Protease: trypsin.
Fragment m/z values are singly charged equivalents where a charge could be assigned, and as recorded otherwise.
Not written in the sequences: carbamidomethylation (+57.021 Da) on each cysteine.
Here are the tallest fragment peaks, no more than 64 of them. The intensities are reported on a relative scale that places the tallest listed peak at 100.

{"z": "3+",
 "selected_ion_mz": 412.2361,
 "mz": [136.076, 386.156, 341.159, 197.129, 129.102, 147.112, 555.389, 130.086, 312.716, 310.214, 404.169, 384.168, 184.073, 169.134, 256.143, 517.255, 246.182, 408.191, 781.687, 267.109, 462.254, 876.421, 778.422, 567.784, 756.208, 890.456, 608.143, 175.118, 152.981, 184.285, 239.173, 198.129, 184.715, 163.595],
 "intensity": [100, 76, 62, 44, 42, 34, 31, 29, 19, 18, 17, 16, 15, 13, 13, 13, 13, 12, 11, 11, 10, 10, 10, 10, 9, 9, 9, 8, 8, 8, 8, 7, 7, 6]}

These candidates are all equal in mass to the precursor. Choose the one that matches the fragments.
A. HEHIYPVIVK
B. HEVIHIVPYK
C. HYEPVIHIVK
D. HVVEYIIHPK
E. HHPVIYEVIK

Answer: A
Matched b and y ions per candidate: 6 for A, 2 for B, 3 for C, 1 for D and 2 for E.

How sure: near certain
Ions assigned: y1 147.112, y2 246.182, y5 555.389, b2 267.109, b3 404.169, b4 517.255, y1-H2O 129.102, y1-NH3 130.086, b3-H2O 386.156, internal-PV-CO 169.134, internal-PV 197.129, internal-PVI 310.214, immonium Y 136.076